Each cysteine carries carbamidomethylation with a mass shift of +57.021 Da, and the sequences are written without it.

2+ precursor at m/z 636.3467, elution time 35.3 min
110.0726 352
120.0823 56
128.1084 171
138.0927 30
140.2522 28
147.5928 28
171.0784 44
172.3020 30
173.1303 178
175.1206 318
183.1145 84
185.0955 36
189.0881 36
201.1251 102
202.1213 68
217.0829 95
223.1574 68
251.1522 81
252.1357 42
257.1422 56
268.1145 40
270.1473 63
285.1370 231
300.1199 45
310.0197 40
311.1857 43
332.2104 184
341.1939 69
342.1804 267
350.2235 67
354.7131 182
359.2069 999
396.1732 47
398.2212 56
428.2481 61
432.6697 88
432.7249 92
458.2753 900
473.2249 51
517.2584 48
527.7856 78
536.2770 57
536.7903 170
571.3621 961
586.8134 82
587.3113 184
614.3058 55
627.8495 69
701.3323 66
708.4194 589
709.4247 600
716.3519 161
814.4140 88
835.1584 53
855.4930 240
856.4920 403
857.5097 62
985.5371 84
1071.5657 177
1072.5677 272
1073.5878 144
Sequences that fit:
1. VTSEFHLVPSR - 99%
Modified residues: none; Elemental formula: C57H90N16O17; Theoretical neutral mass: 1270.6670 Da; Taxon: Homo sapiens; Neutral mass: 1270.679 Da
Labelled peaks: imm. H 110.0726, imm. F 120.0823, TS-H2O internal 171.0784, a2 173.1303, y1 175.1206, b2-H2O 183.1145, PS internal 185.0955, TS internal 189.0881, b2 201.1251, SE internal 217.0829, HL-CO internal 223.1574, HL internal 251.1522, FH-CO internal 257.1422, b3-H2O 270.1473, FH internal 285.1370, y3-H2O 341.1939, y3-NH3 342.1804, HLV internal 350.2235, y6++ 354.7131, y3 359.2069, FHL internal 398.2212, y7++ 428.2481, y4 458.2753, y5 571.3621, y10++ 586.8134, b6 701.3323, y6 708.4194, b7 814.4140, y7 855.4930, y9 1071.5657

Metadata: The sample was sourced from Homo sapiens. Dissociation method: HCD.